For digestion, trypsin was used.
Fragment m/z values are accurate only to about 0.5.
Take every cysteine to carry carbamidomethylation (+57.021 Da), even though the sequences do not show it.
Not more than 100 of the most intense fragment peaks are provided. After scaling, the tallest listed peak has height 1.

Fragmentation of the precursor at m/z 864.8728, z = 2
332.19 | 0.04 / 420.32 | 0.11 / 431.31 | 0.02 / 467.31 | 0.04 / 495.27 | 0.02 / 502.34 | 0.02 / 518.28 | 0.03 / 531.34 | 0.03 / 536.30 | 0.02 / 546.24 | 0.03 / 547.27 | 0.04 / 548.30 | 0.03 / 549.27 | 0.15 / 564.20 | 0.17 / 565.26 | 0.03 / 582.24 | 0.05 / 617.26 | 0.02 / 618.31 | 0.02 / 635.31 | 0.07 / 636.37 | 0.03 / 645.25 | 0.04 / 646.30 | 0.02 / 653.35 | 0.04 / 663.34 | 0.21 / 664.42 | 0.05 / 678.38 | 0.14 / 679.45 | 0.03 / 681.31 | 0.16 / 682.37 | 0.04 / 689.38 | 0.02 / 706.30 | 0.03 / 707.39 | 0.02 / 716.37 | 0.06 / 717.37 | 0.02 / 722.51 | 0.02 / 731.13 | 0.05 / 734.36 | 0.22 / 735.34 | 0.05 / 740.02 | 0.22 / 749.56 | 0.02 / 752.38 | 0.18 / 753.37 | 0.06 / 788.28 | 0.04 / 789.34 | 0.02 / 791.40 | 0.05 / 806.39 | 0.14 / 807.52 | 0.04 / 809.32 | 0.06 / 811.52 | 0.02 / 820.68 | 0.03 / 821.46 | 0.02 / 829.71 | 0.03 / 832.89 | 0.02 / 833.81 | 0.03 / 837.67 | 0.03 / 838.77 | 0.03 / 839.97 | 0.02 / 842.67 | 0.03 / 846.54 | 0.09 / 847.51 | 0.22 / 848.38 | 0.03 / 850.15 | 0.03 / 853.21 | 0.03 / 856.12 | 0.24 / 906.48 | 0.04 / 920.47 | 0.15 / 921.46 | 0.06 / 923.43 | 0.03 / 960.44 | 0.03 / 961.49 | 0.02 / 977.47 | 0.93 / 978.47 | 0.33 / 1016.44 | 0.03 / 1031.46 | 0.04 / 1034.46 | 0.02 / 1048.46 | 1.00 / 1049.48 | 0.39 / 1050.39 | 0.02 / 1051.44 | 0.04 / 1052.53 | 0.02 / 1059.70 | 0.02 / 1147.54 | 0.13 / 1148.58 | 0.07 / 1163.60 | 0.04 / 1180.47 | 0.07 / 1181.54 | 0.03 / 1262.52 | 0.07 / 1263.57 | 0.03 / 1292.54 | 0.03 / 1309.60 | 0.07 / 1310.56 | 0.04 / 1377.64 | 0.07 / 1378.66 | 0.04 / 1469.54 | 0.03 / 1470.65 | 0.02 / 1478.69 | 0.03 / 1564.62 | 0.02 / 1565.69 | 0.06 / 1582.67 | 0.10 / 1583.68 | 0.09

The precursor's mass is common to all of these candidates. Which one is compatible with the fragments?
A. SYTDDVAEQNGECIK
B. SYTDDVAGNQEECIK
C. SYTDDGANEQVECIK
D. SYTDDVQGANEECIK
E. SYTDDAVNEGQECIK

Option: B; peptide: SYTDDVAGNQEECIK. Matches (b and y ions) = 20 for A, 25 for B, 16 for C, 21 for D and 20 for E.

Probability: 99%
Peak labels: y3 +CIK (420.32), y4 +E (549.27), y5 +E (678.38), y6 +Q (806.39), y7 +N (920.47), y8 +G (977.47), y9 +A (1048.46), y10 +V (1147.54), y11 +D (1262.52), y12 +D (1377.64), y12²⁺ (689.38), y13 +T (1478.69), y13²⁺ (740.02), b4 (467.31), b5 +D (582.24), b6 +V (681.31), b7 +A (752.38), b8 +G (809.32), b9 +N (923.43), b10 +Q (1051.44), b11 +E (1180.47), b12 +E (1309.60), b13 +C (1469.54), b14 +I (1582.67), y4-H2O (531.34), y8-NH3 (960.44), y9-NH3 (1031.46), b5-H2O (564.20), b6-H2O (663.34), b7-H2O (734.36), b8-H2O (791.40), b10-NH3 (1034.46), b12-NH3 (1292.54), b14-H2O (1564.62), b14-NH3 (1565.69), a6 (653.35), precursor-H2O²⁺ (856.12), b5-H2O isotope (565.26), b6-H2O isotope (664.42), y5 isotope (679.45), b6 isotope (682.37), b7-H2O isotope (735.34), b7 isotope (753.37), y6 isotope (807.52), y7 isotope (921.46), y8-NH3 isotope (961.49), y8 isotope (978.47), y9 isotope (1049.48), b10 isotope (1052.53), y10 isotope (1148.58), b11 isotope (1181.54), y11 isotope (1263.57), b12 isotope (1310.56), y12 isotope (1378.66), b13 isotope (1470.65), b14 isotope (1583.68)